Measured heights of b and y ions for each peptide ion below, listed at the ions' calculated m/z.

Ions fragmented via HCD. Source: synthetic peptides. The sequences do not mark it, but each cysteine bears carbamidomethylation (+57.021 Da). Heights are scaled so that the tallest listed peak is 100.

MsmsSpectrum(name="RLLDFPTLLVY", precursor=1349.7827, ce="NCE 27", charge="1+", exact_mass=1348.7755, ions=[(1168.71, 15, "b10"), (1069.64, 5, "b9"), (956.56, 2, "b8"), (705.42, 2, "y6"), (645.37, 9, "b5"), (498.30, 100, "b4"), (383.28, 4, "b3")])

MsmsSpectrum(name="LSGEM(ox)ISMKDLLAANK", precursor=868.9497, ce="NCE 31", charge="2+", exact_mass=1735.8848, ions=[(1476.74, 12, "b14"), (1405.71, 7, "b13"), (1350.71, 13, "y12"), (1334.67, 10, "b12"), (1221.59, 25, "b11"), (1203.68, 33, "y11"), (1108.50, 17, "b10"), (1090.59, 100, "y10"), (1003.56, 35, "y9"), (872.52, 35, "y8"), (865.38, 7, "b8"), (812.41, 40, "y15++"), (768.89, 40, "y14++"), (744.43, 33, "y7"), (740.38, 12, "y13++"), (675.86, 38, "y12++"), (647.31, 15, "b6"), (629.40, 27, "y6"), (554.75, 8, "b10++"), (545.80, 8, "y10++"), (534.22, 45, "b5"), (516.31, 30, "y5"), (436.76, 7, "y8++"), (403.23, 68, "y4"), (387.19, 27, "b4"), (332.19, 70, "y3"), (261.16, 92, "y2"), (258.14, 10, "b3"), (201.12, 22, "b2"), (147.11, 55, "y1")])

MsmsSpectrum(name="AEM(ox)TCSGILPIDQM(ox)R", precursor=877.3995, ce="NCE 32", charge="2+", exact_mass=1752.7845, ions=[(1406.68, 7, "y12"), (1305.63, 8, "y11"), (1145.60, 16, "y10"), (1058.57, 15, "y9"), (1001.54, 6, "y8"), (979.42, 2, "b9"), (888.46, 36, "y7"), (866.34, 6, "b8"), (775.38, 100, "y6"), (753.25, 5, "b7"), (696.23, 1, "b6"), (609.20, 4, "b5"), (565.24, 12, "y4"), (450.21, 17, "y3"), (449.17, 9, "b4"), (348.12, 16, "b3"), (322.15, 3, "y2"), (201.09, 8, "b2"), (175.12, 5, "y1")])